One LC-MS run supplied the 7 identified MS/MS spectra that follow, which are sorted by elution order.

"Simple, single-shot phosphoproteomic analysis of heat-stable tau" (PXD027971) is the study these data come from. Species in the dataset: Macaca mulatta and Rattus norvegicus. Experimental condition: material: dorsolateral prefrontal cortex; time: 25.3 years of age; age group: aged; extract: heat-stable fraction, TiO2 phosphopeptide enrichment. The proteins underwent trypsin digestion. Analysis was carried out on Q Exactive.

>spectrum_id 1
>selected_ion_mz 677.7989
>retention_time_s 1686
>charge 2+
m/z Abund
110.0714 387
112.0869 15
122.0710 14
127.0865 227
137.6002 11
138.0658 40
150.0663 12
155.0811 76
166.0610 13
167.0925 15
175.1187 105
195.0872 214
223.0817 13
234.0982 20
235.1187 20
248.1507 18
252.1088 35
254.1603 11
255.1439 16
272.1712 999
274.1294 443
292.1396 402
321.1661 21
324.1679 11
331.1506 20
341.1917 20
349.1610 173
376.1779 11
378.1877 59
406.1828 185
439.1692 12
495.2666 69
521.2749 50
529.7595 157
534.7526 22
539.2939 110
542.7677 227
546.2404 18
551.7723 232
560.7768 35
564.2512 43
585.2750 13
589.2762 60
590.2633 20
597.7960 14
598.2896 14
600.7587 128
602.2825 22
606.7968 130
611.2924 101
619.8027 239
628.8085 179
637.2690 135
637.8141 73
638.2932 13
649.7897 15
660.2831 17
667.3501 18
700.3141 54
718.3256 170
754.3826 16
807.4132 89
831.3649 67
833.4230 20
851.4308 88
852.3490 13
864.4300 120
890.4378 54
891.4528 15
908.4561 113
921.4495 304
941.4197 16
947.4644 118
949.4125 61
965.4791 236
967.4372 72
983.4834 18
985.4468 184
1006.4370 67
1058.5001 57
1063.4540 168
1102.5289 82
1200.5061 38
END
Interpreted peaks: y1 +R at 175.12, y2 +P at 272.17, y3 +S[+79.9663] at 439.17, y5 +PT at 637.27, y8 +PSQ at 949.41, y9 +G at 1006.44, y10 +G at 1063.45, y11 +H at 1200.51, y11²⁺ at 600.76, b2 +GP at 155.08, b3 +H at 292.14, b4 +G at 349.16, b5 +G at 406.18, b7 +PS at 590.26, b8 +Q at 718.33, y2-H2O at 254.16, y2-NH3 at 255.14, y3-H3PO4 at 341.19, y5-H3PO4 at 539.29, y6-H3PO4 at 667.35, y7-H3PO4 at 754.38, y8-H3PO4 at 851.43, y9-H3PO4 at 908.46, y10-H3PO4 at 965.48, y11-H3PO4 at 1102.53, y11-H3PO4²⁺ at 551.77, b3-H2O at 274.13, b4-H2O at 331.15, b8-H2O at 700.31, b11-H3PO4 at 985.45, a2 at 127.09, a4 at 321.17, a5 at 378.19, p-H3PO4²⁺ at 628.81, int(HG-CO) at 167.09, int(HG) at 195.09, int(PH) at 235.12, int(HGG) at 252.11, immonium H at 110.07, immonium R-NH3 at 112.09
Sequence: GPHGGPSQPTS[+79.9663]PR
ID confidence: 0.99
Calculated mass: 1353.5827 Da | Mass error: +0.4 ppm

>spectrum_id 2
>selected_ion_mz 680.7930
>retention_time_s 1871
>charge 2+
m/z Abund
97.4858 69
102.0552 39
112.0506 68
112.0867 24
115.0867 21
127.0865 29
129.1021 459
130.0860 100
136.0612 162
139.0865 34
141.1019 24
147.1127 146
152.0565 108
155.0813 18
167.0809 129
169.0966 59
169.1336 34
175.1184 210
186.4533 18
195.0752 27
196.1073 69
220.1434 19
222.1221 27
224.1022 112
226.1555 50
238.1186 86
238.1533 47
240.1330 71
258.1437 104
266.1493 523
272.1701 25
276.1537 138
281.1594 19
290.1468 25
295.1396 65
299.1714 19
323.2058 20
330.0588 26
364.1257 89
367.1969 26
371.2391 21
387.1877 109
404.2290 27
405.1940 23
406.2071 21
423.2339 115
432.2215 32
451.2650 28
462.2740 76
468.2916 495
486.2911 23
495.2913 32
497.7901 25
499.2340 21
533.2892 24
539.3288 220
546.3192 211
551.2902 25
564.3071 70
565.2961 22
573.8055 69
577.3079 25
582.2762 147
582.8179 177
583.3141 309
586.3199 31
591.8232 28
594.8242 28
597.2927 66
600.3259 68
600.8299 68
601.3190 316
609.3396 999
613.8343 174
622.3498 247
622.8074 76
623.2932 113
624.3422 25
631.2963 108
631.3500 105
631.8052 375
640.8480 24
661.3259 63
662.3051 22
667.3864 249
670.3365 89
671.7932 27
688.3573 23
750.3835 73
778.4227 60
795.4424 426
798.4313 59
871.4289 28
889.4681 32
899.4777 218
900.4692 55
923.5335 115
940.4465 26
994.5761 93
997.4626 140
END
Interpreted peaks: y1 +K at 147.11, y2 +E at 276.15, y3 +E at 405.19, y5 +PV at 601.32, y8 +TKS[+79.9663] at 997.46, y8²⁺ at 499.23, y10²⁺ +PV at 597.29, b3 +S[+79.9663]PV at 364.13, y1-H2O at 129.10, y1-NH3 at 130.09, y2-H2O at 258.14, y3-H2O at 387.19, y5-H2O at 583.31, y6-H3PO4 at 670.34, y7-H3PO4 at 798.43, y8-H3PO4 at 899.48, b2-H3PO4 at 167.08, b3-H3PO4 at 266.15, b4-H3PO4 at 367.20, b5-H3PO4 at 495.29, p-H3PO4²⁺ at 631.81, p-H2O²⁺ at 671.79, immonium E at 102.06
Sequence: S[+79.9663]PVTKS[+79.9663]PVEEK
ID confidence: 0.99
Calculated mass: 1359.5724 Da | Mass error: -0.7 ppm

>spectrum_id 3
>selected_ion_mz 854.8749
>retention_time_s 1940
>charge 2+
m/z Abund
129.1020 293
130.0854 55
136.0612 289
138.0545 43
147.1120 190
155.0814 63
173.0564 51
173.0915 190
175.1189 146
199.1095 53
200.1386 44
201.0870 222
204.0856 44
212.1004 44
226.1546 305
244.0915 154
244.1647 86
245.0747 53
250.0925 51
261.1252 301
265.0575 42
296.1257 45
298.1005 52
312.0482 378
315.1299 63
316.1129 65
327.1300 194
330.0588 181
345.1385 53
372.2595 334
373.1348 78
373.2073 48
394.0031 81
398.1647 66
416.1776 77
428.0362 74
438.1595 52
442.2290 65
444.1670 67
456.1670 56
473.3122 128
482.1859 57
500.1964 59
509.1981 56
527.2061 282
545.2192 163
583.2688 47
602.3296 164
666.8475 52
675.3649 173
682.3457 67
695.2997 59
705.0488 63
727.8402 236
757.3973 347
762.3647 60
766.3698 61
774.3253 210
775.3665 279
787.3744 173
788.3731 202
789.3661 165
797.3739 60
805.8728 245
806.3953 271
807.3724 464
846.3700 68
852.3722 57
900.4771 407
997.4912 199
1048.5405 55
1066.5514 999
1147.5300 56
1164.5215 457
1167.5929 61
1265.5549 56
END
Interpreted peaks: y1 +K at 147.11, y3 +PK at 372.26, y4 +T at 473.31, y8 at 900.48, y10 +PS[+79.9663] at 1164.52, y11 +T at 1265.55, b2 +AE at 201.09, b3 +D at 316.11, b4 +G at 373.13, b5 +A at 444.17, b6 +T at 545.22, y1-H2O at 129.10, y1-NH3 at 130.09, y8-NH3²⁺ at 442.23, y10-H3PO4 at 1066.55, y11-H3PO4 at 1167.59, b3-H2O at 298.10, b6-H2O at 527.21, a2 at 173.09, a4 at 345.14, a5 at 416.18, p-H3PO4²⁺ at 805.87, p-NH3²⁺ at 846.37, int(DGA) at 244.09
Sequence: AEDGATPS[+79.9663]PSNETPKK
ID confidence: 0.98
Calculated mass: 1707.7353 Da | Mass error: -0.0 ppm

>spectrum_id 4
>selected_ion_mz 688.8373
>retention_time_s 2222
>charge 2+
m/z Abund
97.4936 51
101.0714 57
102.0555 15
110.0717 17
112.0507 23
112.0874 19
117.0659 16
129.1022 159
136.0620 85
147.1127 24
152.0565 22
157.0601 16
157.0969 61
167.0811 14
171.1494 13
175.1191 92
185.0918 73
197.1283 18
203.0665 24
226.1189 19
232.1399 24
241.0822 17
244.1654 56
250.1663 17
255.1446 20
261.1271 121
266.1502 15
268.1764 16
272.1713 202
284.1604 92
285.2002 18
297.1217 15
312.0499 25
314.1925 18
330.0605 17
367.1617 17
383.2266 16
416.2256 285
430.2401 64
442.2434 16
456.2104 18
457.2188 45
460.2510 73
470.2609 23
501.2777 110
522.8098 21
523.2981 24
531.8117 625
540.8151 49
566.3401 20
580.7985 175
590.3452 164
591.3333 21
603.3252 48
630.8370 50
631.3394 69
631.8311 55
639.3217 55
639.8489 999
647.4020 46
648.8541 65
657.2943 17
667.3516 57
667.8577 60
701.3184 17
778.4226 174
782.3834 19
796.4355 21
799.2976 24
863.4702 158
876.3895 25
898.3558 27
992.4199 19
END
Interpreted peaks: y1 +R at 175.12, y2 +G at 232.14, y4 +PS at 416.23, y8 at 876.39, y10²⁺ +KR at 580.80, b4 at 501.28, y8-H3PO4 at 778.42, y10-H3PO4²⁺ at 531.81, b8-H3PO4 at 863.47, p-H3PO4²⁺ at 639.85, int(PS-CO) at 157.10, int(PS-H2O) at 167.08, int(PS) at 185.09, int(PV) at 197.13, immonium R-NH3 at 112.09
Sequence: TDKRPPVS[+79.9663]PSGR
ID confidence: 0.90
Calculated mass: 1375.6609 Da | Mass error: -0.6 ppm

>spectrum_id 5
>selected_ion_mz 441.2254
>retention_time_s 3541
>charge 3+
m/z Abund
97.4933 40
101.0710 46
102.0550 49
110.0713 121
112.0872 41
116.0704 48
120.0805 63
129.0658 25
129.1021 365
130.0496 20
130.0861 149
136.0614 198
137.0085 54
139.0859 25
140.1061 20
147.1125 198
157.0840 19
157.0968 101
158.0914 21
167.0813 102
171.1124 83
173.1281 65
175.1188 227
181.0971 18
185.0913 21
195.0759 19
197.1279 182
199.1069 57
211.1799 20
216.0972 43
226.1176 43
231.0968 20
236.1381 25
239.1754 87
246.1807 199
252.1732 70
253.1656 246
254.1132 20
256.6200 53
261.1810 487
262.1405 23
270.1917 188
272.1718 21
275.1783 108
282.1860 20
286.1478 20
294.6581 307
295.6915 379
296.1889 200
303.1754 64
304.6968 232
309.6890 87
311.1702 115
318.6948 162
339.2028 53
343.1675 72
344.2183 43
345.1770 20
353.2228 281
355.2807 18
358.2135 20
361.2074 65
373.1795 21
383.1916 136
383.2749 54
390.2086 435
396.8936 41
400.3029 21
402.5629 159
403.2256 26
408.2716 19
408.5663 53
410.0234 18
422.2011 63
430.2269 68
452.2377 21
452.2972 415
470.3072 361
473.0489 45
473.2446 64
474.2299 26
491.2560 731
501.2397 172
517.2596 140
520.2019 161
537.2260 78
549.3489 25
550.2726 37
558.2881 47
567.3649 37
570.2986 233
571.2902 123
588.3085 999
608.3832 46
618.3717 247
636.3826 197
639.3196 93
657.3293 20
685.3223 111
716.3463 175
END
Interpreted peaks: y1 +R at 175.12, y2 +Q at 303.18, y3 +S at 390.21, y4 +T at 491.26, y5 +P at 588.31, y5²⁺ at 294.66, b2 +LR at 270.19, b3 +L at 383.27, b4 +S[+79.9663] at 550.27, y1-NH3 at 158.09, y2-NH3 at 286.15, y3-NH3 at 373.18, y4-H2O at 473.24, y4-NH3 at 474.23, y5-H2O at 570.30, y6-H2O at 657.33, b2-NH3 at 253.17, b4-H3PO4 at 452.30, b5-H3PO4 at 549.35, b5-H3PO4²⁺ at 275.18, b6-H3PO4 at 636.38, b6-H2O at 716.35, b6-H3PO4²⁺ at 318.69, b9-H2O²⁺ at 501.24, a3 at 355.28, p-H3PO4³⁺ at 408.57, int(PS-CO) at 157.10, int(PS-H2O) at 167.08, int(PT-CO) at 171.11, int(PT-H2O) at 181.10, int(PS) at 185.09, int(PT) at 199.11, int(SQ) at 216.10, int(PSPT) at 383.19, immonium Q at 101.07, immonium R-NH3 at 112.09
Sequence: LRLS[+79.9663]PSPTSQR
ID confidence: 0.95
Calculated mass: 1320.6551 Da | Mass error: -0.6 ppm

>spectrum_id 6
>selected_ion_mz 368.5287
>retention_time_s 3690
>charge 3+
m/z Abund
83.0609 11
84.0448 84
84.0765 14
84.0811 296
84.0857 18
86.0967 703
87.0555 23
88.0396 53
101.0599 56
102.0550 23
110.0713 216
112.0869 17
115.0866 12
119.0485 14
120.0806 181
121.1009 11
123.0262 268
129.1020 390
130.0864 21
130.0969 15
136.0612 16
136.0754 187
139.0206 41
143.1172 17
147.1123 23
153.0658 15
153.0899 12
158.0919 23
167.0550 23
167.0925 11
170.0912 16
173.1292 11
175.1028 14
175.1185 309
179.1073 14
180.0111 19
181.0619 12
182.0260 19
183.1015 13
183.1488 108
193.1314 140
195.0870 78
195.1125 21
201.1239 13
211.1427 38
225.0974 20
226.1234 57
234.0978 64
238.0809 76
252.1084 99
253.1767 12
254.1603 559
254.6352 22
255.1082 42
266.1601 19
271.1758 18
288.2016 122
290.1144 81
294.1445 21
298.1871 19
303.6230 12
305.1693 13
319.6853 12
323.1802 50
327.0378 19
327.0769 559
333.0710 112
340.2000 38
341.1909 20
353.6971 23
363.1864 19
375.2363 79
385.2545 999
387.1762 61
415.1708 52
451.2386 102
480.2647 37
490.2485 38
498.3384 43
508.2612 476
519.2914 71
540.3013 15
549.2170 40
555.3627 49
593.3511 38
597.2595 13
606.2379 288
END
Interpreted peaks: y1 +R at 175.12, y2 +I at 288.20, y3 +P at 385.25, y3²⁺ at 193.13, y4 +L at 498.34, y5 +G at 555.36, b2 +RP at 254.16, b4 +S[+79.9663]Q at 549.22, b5 +G at 606.24, b5²⁺ at 303.62, y1-NH3 at 158.09, y2-NH3 at 271.18, b3-H3PO4 at 323.18, b4-H3PO4 at 451.24, b4-H3PO4²⁺ at 226.12, b5-H3PO4 at 508.26, b5-H3PO4²⁺ at 254.64, int(LP-CO) at 183.15, int(LP) at 211.14, immonium Q-NH3 at 84.04, immonium L/I at 86.10, immonium R-NH3 at 112.09
Sequence: RPS[+79.9663]QGLPIR
ID confidence: 0.99
Calculated mass: 1102.5648 Da | Mass error: -0.5 ppm

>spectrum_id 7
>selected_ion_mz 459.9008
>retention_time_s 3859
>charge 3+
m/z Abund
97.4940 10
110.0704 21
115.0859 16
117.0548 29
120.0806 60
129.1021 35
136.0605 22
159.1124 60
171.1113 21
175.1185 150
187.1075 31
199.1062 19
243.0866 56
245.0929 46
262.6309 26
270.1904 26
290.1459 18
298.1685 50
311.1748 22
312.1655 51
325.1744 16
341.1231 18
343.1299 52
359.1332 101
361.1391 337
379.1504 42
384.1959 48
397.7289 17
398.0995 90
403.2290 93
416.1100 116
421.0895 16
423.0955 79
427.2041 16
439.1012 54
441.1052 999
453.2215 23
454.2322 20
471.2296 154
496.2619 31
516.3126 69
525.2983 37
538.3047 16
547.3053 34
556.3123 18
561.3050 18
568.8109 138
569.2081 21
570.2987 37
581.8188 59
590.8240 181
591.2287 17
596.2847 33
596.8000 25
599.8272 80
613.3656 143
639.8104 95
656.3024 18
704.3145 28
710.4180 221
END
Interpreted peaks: y1 +R at 175.12, y2 +D at 290.15, y3 +L at 403.23, y4 +L at 516.31, y5 +P at 613.37, y6 +P at 710.42, y11²⁺ at 639.81, b2 +VS at 187.11, y10-H3PO4²⁺ at 547.31, y11-H3PO4²⁺ at 590.82, b6-H3PO4 at 570.30, a2 at 159.11
Sequence: VSGRTS[+79.9663]PPLLDR
ID confidence: 0.90
Other candidates: VSGRT[+79.9663]SPPLLDR (0.05)
Too few site-determining ions to place the modification firmly.
Calculated mass: 1376.6813 Da | Mass error: -0.5 ppm